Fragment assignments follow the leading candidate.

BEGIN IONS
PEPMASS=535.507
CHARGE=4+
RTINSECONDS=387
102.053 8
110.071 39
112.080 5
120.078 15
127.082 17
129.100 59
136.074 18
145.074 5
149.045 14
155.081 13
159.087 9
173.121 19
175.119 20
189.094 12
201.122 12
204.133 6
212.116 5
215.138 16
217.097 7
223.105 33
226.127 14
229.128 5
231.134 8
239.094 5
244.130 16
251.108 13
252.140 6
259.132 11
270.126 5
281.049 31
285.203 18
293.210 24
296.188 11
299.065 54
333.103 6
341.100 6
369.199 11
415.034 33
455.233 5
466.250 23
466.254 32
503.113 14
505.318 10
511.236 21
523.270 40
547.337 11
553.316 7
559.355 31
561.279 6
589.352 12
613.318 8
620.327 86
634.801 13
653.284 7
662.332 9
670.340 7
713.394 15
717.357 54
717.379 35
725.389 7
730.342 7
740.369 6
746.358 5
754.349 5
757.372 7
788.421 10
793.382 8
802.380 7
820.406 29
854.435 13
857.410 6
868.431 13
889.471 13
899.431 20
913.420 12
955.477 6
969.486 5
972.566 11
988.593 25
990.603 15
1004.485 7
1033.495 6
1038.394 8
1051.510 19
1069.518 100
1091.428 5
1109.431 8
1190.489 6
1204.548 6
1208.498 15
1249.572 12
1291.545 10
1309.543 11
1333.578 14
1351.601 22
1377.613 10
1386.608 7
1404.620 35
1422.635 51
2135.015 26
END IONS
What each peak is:
  175.12 y1 +R
  369.20 y3 +GH
  466.25 y4 +P
  523.27 y5 +G
  620.33 y6 +P
  717.38 y7 +P
  788.42 y8 +A
  889.47 y9 +T
  1004.49 y10 +N[Deamidated]
  913.42 y17++
  215.14 b2 +LT
  1351.60 b12
  1422.64 b13 +A
  1333.58 b12-H2O
  1404.62 b13-H2O
  110.07 H immonium
Putative peptide: LTVASHEEMHN[Deamidated]TAPPGPGHR (95%)
Chemical formula: C90H139N29O30S
Bonds covered: 11 of 19
Precursor neutral mass: 2137.999 Da

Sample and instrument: Protease for the digest: trypsin.